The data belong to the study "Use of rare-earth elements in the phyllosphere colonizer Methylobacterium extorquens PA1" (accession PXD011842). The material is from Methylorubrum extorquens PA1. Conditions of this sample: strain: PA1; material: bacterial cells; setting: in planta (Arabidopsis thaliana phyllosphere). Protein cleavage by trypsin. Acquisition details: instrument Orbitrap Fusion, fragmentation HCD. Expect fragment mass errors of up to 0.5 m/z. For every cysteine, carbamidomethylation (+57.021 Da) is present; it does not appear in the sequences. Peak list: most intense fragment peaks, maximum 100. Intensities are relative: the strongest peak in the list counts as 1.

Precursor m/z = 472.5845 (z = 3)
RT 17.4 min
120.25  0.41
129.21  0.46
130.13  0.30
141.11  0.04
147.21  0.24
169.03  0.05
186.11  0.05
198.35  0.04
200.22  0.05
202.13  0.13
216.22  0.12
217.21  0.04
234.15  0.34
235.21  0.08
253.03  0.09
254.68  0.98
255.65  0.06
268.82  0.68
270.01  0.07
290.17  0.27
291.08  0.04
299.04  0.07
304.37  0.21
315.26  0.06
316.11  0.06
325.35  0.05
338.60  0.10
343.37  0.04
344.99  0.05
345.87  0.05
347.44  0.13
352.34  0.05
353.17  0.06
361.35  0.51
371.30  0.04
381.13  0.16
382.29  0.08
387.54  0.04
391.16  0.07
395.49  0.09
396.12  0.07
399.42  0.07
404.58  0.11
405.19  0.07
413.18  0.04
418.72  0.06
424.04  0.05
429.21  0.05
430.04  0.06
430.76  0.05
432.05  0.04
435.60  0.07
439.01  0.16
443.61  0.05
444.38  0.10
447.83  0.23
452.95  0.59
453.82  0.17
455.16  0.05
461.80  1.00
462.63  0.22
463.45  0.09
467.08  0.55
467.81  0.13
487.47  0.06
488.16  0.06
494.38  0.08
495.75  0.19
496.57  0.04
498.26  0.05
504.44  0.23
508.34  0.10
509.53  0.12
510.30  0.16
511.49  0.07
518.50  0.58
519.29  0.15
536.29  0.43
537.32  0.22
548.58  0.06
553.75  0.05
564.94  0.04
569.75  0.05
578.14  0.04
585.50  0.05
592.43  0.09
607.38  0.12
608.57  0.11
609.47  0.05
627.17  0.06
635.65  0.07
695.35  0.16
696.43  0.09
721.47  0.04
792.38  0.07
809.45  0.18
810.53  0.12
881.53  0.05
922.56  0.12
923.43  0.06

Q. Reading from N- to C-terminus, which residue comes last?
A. Lysine, written K.

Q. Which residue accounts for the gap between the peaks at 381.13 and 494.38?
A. Measured gap 113.25 versus residue mass 113.08: a match to leucine or isoleucine (L/I).

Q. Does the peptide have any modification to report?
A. No modifications to list.

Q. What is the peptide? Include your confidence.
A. LREHANSNLFSK
How sure: confident, 99%
Other possibilities: none

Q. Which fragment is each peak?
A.
120.25  Imm-F
147.21  y1+
234.15  y2+
268.82  b4++
304.37  b5++
361.35  b6++
371.30  a3+
381.13  y3+
452.95  b8-H2O++
461.80  b8++
494.38  y4+
508.34  a4+
509.53  y9++ or b9-H2O++
518.50  b9++
536.29  b4+
607.38  b5+
695.35  y6+
696.43  y6+ isotope
721.47  b6+
809.45  y7+
922.56  b8+
923.43  b8+ isotope